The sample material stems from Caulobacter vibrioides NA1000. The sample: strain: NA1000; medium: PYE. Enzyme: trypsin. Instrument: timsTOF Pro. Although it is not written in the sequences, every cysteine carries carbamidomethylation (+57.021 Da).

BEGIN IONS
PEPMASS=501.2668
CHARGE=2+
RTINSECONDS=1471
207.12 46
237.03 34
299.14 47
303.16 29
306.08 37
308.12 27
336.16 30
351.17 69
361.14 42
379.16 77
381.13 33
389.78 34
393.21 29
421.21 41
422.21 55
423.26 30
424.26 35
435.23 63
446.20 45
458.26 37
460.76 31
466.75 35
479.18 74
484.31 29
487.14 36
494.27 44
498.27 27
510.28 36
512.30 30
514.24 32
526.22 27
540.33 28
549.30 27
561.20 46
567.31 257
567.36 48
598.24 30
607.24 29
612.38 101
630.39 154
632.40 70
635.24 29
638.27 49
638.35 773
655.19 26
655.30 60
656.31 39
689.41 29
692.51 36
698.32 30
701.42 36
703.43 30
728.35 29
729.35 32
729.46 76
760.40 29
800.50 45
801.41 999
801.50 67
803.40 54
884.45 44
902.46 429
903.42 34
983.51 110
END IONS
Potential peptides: {"VTYAGSYLK": 0.99}
Modifications: none
Monoisotopic mass: 1000.5229 Da
Matched intensity: 53%
Cleavages seen: 5 of 8
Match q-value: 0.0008
Source protein: TonB-dependent receptor (CCNA_03227, A0A0H3CB54)
Protein positions: 332-340
Specificity: one end was not made by the enzyme
Interpreted peaks: y3 +YLK 423.26; y5 +GS 567.31; y6 +A 638.35; y7 +Y 801.41; y8 +T 902.46; b4 435.23; y5-H2O 549.30; y8-H2O 884.45; internal-TYA 336.16; internal-GSYL 421.21